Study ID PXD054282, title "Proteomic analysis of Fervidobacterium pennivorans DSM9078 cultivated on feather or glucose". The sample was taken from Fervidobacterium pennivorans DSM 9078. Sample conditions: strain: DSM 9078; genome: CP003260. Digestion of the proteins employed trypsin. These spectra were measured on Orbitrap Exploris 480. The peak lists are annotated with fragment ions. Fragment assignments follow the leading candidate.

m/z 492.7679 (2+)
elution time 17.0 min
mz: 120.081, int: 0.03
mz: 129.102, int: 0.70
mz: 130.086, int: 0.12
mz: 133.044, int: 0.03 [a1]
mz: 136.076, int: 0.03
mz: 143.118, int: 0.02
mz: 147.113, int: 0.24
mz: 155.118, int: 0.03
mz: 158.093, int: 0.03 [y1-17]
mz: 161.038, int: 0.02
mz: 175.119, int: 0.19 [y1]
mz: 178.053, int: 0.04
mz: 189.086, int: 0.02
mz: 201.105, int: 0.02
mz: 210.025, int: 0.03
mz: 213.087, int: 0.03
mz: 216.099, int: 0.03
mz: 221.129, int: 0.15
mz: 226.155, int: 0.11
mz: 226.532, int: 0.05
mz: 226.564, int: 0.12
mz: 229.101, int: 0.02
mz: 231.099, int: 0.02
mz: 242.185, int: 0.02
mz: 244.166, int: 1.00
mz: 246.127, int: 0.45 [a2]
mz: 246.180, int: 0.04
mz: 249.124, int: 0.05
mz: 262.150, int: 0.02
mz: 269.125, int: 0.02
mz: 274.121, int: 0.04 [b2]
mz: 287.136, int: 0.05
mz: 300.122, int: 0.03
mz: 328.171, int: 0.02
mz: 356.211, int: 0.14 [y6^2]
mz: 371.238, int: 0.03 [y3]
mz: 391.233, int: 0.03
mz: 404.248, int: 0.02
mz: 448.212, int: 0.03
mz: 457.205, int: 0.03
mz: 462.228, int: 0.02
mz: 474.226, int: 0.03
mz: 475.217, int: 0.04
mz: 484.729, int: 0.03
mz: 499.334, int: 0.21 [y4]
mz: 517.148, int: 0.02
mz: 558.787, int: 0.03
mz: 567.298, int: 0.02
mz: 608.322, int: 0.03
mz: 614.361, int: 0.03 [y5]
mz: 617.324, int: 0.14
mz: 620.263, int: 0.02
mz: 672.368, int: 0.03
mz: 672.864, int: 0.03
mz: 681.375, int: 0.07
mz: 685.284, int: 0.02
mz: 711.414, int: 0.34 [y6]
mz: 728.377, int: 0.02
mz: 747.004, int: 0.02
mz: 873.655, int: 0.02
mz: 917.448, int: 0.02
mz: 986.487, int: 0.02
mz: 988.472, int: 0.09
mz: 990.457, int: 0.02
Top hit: C[Carbamidomethyl]IPDKPVR
Confidence: secure
PTMs: carbamidomethylation on C1 | Formula: C42H73N13O12S | Mass error: -1.0 ppm | Explained intensity: 28% | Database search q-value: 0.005 | Source protein: Translation initiation factor IF-2 (infB, H9UEB1) | Position in protein: 343-350 | Taxon: Fervidobacterium pennivorans | Order not fixed by the main ion series: C1-I2, P6-V7